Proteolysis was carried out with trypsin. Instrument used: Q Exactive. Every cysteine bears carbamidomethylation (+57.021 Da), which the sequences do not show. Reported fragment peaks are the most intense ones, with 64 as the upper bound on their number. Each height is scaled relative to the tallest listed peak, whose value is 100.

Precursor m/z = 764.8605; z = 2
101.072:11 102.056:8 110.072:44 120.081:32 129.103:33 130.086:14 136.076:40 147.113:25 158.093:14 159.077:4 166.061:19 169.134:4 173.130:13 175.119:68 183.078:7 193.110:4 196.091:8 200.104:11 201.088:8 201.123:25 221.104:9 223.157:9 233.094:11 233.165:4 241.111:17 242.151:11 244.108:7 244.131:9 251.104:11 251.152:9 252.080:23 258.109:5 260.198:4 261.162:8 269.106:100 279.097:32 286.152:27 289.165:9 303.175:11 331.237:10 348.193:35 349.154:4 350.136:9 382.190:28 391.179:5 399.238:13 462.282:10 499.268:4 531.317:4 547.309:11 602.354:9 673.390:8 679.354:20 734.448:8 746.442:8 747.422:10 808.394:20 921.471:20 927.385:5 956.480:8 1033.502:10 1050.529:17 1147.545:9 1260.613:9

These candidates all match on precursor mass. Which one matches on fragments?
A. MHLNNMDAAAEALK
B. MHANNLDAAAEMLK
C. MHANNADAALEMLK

Best fit: A
b and y ions matched in the spectrum: 11 for A, 4 for B and 4 for C.

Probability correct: 90%
Annotated peaks:
- Imm-E, 102.056
- Imm-H, 110.072
- y1-H2O, 129.103
- y1-NH3, 130.086
- y1, 147.113
- a2, 241.111
- DAA internal, 258.109
- y2, 260.198
- b2, 269.106
- y3, 331.237
- b3, 382.190
- y5, 531.317
- y6, 602.354
- y7, 673.390
- b8, 927.385
- y10, 1033.502
- y11, 1147.545